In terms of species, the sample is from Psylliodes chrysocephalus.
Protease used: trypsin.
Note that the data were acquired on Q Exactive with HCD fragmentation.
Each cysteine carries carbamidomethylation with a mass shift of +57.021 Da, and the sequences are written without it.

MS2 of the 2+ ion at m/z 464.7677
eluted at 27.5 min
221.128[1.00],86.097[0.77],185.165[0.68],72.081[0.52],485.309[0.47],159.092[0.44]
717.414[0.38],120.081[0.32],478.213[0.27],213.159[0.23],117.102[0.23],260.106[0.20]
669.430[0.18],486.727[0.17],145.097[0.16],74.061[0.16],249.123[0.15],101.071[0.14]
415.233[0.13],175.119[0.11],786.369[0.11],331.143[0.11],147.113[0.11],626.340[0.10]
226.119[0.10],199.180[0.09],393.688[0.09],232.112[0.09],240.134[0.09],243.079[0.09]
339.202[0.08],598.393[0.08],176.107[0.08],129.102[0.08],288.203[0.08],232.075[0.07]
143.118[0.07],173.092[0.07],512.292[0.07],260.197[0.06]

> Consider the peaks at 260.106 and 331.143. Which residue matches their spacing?
Subtraction gives 71.037, which matches the residue mass of alanine (A) (71.037).

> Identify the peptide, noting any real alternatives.
VCALPQIK - confident, 99%

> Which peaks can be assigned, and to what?
72.081 is V immonium; 86.097 is L/I immonium; 101.071 is Q immonium; 129.102 is y1-H2O; 147.113 is y1; 232.112 is a2; 260.106 is b2; 260.197 is y2; 331.143 is b3; 339.202 is internal-LPQ; 415.233 is y7++; 485.309 is y4; 598.393 is y5; 669.430 is y6

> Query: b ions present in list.
b2 and b3.

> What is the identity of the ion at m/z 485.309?
For m/z 485.309, the assignment is y4: the last 4 residues (PQIK), charge 1+.

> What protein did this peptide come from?
glutathione transferase (PSYICH_LOCUS2225, A0A9P0CL09), residues 189 to 196.